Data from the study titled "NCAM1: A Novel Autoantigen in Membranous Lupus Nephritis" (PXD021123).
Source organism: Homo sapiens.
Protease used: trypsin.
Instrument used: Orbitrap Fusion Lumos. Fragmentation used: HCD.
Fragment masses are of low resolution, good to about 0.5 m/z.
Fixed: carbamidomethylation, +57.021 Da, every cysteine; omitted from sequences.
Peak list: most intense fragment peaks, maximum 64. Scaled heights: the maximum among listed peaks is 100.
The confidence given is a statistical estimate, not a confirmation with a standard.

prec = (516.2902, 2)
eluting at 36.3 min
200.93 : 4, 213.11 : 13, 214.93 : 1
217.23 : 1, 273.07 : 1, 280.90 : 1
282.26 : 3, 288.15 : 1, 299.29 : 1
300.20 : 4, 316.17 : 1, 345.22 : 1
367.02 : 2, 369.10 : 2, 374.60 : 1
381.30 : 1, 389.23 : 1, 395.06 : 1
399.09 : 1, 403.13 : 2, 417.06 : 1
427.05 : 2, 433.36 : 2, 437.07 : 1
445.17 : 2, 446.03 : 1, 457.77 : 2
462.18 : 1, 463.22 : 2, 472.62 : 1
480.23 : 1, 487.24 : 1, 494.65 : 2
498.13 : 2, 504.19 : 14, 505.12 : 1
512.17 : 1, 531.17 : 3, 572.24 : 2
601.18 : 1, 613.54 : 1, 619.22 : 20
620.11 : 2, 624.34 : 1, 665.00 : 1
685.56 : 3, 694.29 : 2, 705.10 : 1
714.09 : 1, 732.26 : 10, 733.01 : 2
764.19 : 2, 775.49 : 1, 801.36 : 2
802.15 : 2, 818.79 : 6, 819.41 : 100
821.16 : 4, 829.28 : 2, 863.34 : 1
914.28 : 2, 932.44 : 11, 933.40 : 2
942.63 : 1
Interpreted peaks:
- 403.13: y3
- 504.19: y4
- 619.22: y5
- 732.26: y6
- 819.41: y7
- 932.44: y8
- 213.11: b2
- 300.20: b3
- 801.36: y7-H2O
- 457.77: y8-H2O^2+
- 282.26: b3-H2O
- 505.12: y4 isotope
- 620.11: y5 isotope
- 933.40: y8 isotope
First choice: VLSLDTLDR - 0.99
Mods: none
Elemental formula: C44H78N12O16
Calculated mass: 1030.5659 Da
Precursor error: -0.0 ppm
Matched intensity: 69%
Taxon: Homo sapiens